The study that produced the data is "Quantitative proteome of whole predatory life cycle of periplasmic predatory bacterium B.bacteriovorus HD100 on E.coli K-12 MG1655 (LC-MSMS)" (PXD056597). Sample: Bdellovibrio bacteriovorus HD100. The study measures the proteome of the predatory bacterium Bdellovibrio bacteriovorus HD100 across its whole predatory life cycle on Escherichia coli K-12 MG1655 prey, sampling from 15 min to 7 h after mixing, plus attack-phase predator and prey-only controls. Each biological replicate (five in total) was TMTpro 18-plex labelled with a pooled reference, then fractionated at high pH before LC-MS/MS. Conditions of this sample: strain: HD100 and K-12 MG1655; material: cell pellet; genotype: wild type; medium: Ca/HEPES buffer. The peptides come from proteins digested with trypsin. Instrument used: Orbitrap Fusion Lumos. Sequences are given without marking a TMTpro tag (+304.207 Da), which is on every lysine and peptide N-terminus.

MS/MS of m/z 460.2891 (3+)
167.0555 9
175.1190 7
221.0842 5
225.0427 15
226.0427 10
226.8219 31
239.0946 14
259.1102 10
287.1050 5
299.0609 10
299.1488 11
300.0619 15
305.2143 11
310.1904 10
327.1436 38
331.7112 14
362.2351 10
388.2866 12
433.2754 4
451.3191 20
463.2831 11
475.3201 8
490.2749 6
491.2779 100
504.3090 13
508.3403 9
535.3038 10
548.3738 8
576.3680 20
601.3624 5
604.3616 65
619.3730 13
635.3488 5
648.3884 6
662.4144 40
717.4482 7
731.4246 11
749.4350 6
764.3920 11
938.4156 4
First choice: ALDINPK
Certainty: favoured, 80%
Lower-ranked matches: ADLINPK - outside chance, 5%
Two adjacent residues could be the other way round.
Peak identities (best match):
167.0555 9 ?
175.1190 7 ?
221.0842 5 ?
225.0427 15 ?
226.0427 10 ?
226.8219 31 ?
239.0946 14 ?
259.1102 10 ?
287.1050 5 ?
299.0609 10 ?
299.1488 11 ?
300.0619 15 ?
305.2143 11 intact tag
310.1904 10 ?
327.1436 38 ?
331.7112 14 y3++
362.2351 10 ?
388.2866 12 ?
433.2754 4 ?
451.3191 20 y1
463.2831 11 ?
475.3201 8 ?
490.2749 6 ?
491.2779 100 ?
504.3090 13 ?
508.3403 9 ?
535.3038 10 ?
548.3738 8 y2
576.3680 20 a3
601.3624 5 ?
604.3616 65 b3
619.3730 13 ?
635.3488 5 ?
648.3884 6 ?
662.4144 40 y3
717.4482 7 b4
731.4246 11 ?
749.4350 6 ?
764.3920 11 ?
938.4156 4 ?